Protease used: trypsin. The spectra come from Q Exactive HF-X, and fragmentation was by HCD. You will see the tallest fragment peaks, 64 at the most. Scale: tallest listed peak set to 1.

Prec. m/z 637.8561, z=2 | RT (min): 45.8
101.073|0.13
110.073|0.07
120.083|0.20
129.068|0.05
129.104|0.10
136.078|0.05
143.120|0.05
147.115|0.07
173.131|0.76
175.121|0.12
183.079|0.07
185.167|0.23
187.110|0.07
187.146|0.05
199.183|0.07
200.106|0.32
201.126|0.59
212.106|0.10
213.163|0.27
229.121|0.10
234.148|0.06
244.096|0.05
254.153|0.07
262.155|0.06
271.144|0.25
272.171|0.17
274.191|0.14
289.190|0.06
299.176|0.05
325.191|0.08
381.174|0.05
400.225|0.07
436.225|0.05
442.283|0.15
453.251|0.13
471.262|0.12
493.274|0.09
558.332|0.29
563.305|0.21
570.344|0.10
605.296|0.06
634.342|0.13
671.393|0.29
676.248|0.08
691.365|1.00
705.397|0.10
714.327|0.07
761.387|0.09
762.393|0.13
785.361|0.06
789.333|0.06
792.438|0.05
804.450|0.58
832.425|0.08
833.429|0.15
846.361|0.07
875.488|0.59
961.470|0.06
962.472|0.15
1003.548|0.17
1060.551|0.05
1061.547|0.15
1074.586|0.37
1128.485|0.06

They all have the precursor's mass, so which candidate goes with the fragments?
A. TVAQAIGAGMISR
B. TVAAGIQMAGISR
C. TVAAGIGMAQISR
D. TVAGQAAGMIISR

A - TVAQAIGAGMISR. Matching b and y ions: 12 for A, 9 for B, 8 for C and 5 for D.

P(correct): 0.99
Peaks accounted for: 101.073 [Q immonium]; 129.068 [internal-GA]; 173.131 [a2]; 175.121 [y1]; 200.106 [internal-AQ]; 201.126 [b2]; 254.153 [b3-H2O]; 262.155 [y2]; 271.144 [internal-AQA]; 299.176 [internal-VAQ]; 400.225 [b4]; 453.251 [b5-H2O]; 471.262 [b5]; 493.274 [y10-H2O²⁺]; 563.305 [y5]; 634.342 [y6]; 691.365 [y7]; 804.450 [y8]; 875.488 [y9]; 1003.548 [y10]; 1074.586 [y11]
Apparently also in the isolation window: VLVEAGVSEDVR/2 at m/z 636.85, with 213.163 [b2]; 274.191 [y2]; 605.296 [y5]; 761.387 [y7]; 832.425 [y8]; 961.470 [y9]